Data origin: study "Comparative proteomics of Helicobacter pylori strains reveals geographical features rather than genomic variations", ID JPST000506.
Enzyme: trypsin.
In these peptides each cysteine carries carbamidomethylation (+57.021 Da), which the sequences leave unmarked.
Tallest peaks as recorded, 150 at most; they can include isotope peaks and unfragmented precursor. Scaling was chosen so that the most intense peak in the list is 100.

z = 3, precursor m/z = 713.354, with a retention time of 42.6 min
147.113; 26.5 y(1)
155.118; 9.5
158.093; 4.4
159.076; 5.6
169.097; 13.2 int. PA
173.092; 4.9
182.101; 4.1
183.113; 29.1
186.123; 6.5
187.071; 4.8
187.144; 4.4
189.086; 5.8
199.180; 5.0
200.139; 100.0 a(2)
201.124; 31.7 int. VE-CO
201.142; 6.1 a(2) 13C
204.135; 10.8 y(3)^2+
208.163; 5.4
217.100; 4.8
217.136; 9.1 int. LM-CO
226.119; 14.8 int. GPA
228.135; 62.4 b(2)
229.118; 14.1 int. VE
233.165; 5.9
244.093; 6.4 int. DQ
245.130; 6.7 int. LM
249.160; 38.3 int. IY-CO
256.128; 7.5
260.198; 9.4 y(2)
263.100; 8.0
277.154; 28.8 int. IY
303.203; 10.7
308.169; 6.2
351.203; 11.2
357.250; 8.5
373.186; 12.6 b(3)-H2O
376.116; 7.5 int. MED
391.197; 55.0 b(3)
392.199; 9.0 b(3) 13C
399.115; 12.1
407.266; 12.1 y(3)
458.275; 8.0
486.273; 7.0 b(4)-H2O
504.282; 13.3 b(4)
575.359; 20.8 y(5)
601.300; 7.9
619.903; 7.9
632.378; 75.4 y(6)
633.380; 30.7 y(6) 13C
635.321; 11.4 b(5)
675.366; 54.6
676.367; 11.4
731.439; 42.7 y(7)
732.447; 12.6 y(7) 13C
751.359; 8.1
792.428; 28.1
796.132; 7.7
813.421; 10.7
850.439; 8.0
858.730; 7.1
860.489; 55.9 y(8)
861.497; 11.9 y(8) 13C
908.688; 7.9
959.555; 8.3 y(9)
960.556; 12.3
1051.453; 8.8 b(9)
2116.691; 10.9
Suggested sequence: NIYLMEDGDQVEVGPAFIK, firm
Chemical formula: C96H148N22O31S; Theoretical neutral mass: 2137.0402 Da; Matched intensity: 69%; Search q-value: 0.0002; Protein's organism: Helicobacter pylori